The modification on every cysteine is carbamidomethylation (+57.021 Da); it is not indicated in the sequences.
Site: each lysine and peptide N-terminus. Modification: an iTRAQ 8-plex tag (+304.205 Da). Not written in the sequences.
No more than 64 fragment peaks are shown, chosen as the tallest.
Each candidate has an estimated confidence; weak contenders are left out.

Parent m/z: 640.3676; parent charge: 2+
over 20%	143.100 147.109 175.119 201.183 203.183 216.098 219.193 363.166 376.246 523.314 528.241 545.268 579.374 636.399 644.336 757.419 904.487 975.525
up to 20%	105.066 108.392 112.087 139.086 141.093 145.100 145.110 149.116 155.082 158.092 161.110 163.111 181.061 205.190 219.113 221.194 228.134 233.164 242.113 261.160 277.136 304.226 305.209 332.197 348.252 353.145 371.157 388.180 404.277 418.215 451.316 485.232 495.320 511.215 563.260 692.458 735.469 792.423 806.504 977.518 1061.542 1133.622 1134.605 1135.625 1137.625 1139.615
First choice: AFIVPGSER
Est. probability: 99%
PTMs: only the fixed ones; Theoretical neutral mass: 1278.7239 Da; Precursor error: -2.5 ppm; Bonds covered: 5 of 8; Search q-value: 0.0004; Taxon: Microcystis aeruginosa; Precursor neutral mass: 1278.721 Da
Ions assigned: 175.119 y1 | 545.268 y5 | 644.336 y6 | 757.419 y7 | 904.487 y8 | 376.246 b1 | 523.314 b2 | 636.399 b3 | 735.469 b4 | 158.092 y1-NH3 | 216.098 y4-NH3^2+ | 528.241 y5-NH3 | 348.252 a1 | 495.320 a2 | 155.082 internal PG | 233.164 internal FI-CO | 242.113 internal PGS | 261.160 internal FI | 371.157 internal PGSE | 112.087 immonium R-NH3

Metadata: The sample comes from Microcystis aeruginosa. Sample details: strain: FACHB-905; material: cells; medium: BG-11 with varied phosphorus; time: 7 days; mixed conditions: phosphorus 5.4 mg/L (2 replicates), 0.054 mg/L (3 replicates), 0 mg/L (3 replicates); fraction: SCX fraction 5. Proteolysis: trypsin. The instrument in this experiment was Q Exactive HF; ions were fragmented by HCD.